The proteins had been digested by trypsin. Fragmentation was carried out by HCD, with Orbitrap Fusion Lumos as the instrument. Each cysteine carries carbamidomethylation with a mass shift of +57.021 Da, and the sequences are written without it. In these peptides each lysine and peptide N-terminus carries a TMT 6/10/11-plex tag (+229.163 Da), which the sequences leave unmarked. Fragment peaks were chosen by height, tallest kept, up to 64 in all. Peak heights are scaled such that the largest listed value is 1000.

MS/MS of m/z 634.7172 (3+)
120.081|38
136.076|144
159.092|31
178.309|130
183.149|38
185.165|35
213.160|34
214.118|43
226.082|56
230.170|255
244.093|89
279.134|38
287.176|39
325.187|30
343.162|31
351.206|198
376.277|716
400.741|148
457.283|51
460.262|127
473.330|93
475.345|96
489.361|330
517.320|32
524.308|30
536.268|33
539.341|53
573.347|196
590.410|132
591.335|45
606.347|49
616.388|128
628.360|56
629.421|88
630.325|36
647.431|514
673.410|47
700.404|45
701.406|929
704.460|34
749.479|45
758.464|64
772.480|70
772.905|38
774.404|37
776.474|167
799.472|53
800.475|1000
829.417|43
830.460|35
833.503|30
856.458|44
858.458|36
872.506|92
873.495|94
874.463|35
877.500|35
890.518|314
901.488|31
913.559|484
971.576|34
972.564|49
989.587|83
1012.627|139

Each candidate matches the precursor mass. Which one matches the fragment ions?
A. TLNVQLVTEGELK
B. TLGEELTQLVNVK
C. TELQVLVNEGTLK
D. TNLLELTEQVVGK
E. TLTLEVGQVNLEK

Answer: C

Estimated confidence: 0.99
Assignments: 185.165 is int. VL-CO; 213.160 is int. VL; 214.118 is int. VN; 226.082 is int. NE-H2O; 230.170 is tag ion; 244.093 is int. NE; 343.162 is int. VNE; 376.277 is y1; 460.262 is b2; 489.361 is y2; 573.347 is b3; 590.410 is y3; 629.421 is y4-H2O; 647.431 is y4; 673.410 is a4; 701.406 is b4; 758.464 is y5-H2O; 772.480 is a5; 776.474 is y5; 800.475 is b5; 872.506 is y6-H2O; 873.495 is y6-NH3; 890.518 is y6; 913.559 is b6; 971.576 is y7-H2O; 972.564 is y7-NH3; 989.587 is y7; 1012.627 is b7